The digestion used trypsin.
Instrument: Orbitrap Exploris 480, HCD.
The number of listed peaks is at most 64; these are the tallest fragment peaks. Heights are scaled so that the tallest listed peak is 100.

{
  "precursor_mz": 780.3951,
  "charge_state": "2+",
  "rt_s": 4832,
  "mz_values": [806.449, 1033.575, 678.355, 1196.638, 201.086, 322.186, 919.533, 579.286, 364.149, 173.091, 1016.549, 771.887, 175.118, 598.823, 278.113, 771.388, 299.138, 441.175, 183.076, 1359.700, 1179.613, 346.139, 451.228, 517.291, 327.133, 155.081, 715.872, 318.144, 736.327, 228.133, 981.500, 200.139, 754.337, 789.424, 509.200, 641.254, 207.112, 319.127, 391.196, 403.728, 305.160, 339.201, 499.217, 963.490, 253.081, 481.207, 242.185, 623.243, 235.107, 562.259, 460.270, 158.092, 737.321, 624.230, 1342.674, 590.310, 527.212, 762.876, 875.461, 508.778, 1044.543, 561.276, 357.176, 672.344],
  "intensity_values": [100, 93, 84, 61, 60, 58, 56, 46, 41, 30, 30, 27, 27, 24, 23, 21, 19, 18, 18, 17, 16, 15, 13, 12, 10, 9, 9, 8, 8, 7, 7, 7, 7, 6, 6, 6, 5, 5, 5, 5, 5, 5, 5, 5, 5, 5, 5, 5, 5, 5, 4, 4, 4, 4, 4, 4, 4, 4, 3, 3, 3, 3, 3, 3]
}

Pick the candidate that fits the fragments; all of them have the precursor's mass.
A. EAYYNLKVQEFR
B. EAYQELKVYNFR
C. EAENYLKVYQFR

Answer: A

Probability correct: 99%
Fragment ions: 175.118 is y1, 322.186 is y2, 451.228 is y3, 579.286 is y4, 678.355 is y5, 806.449 is y6, 403.728 is y6++, 919.533 is y7, 460.270 is y7++, 1033.575 is y8, 517.291 is y8++, 1196.638 is y9, 598.823 is y9++, 1359.700 is y10, 715.872 is y11++, 201.086 is b2, 364.149 is b3, 527.212 is b4, 641.254 is b5, 754.337 is b6, 981.500 is b8, 158.092 is y1-NH3, 305.160 is y2-NH3, 561.276 is y4-H2O, 562.259 is y4-NH3, 789.424 is y6-NH3, 1016.549 is y8-NH3, 508.778 is y8-NH3++, 1179.613 is y9-NH3, 590.310 is y9-NH3++, 1342.674 is y10-NH3, 183.076 is b2-H2O, 346.139 is b3-H2O, 509.200 is b4-H2O, 623.243 is b5-H2O, 624.230 is b5-NH3, 736.327 is b6-H2O, 963.490 is b8-H2O, 173.091 is a2, 499.217 is a4, 771.388 is p-H2O++, 771.887 is p-NH3++, 200.139 is internal-NL-CO, 207.112 is internal-AY-CO, 228.133 is internal-NL, 235.107 is internal-AY, 242.185 is internal-LK, 278.113 is internal-YN, 299.138 is internal-YY-CO, 327.133 is internal-YY, 357.176 is internal-VQE, 391.196 is internal-YNL, 441.175 is internal-YYN